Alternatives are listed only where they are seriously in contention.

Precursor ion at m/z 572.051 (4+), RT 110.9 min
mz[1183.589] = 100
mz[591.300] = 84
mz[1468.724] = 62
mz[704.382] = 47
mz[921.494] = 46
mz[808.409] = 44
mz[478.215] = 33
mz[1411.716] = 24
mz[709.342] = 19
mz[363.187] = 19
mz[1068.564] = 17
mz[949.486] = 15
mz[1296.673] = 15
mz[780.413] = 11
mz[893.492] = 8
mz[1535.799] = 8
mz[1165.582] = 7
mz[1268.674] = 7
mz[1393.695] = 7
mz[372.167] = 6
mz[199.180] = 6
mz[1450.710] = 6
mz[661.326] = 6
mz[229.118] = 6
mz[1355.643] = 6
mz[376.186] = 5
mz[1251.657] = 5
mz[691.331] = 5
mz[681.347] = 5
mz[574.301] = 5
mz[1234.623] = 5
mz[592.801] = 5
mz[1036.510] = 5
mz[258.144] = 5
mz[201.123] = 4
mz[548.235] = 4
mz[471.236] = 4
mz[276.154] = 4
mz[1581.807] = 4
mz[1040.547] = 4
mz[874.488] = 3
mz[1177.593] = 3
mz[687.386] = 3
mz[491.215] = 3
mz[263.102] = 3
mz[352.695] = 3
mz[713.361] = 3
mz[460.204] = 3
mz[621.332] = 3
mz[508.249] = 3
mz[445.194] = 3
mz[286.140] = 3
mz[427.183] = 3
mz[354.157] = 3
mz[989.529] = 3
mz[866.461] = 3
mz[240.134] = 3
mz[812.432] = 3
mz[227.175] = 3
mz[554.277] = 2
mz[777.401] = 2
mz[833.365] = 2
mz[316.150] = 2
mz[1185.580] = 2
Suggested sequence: FSHVTHVIFDLDGLILDSEK
How sure: confident
Mods: none; Molecular formula: C105H161N25O32; Theoretical neutral mass: 2284.1739 Da; Explained intensity: 82%; Cleavages seen: 15 of 19; From protein: Uncharacterized protein (g.14112, A0A1B6GTZ3); Residues: 33-52; Specificity: one end was not made by the enzyme; Residues whose order the peaks leave open: F1-H3, T5-H6, E19-K20
Marked peaks: y2 = 276.154, y3 = 363.187, y4 = 478.215, y5 = 591.300, y6 = 704.382, y6^2 = 352.695, y8 = 874.488, b3 = 372.167, b4 = 471.236, b6 = 709.342, b7 = 808.409, b8 = 921.494, b9 = 1068.564, b10 = 1183.589, b11 = 1296.673, b13 = 1468.724, b14 = 1581.807, y2-H2O = 258.144, y4-H2O = 460.204, y14-NH3^2 = 780.413, b3-H2O = 354.157, b5-H2O = 554.277, b6-H2O = 691.331, b10-H2O = 1165.582, b12-H2O = 1393.695, b13-H2O = 1450.710, a6 = 681.347, a11 = 1268.674, internal LI-CO = 199.180, internal VT = 201.123, internal LI = 227.175, internal DL = 229.118, internal FD = 263.102, internal LDG = 286.140, internal LDS = 316.150, internal IFD = 376.186, internal LDSE = 445.194, internal FDLD = 491.215

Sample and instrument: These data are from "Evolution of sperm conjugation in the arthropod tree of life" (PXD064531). Recorded for this sample: organism: Cuerna striata; material: spermatostyles (pooled from several males); extract: SDS-PAGE gel slice, in-gel tryptic digest; fraction: gel slice 2. Protease for the digest: trypsin. Acquisition instrument: Orbitrap Fusion Lumos.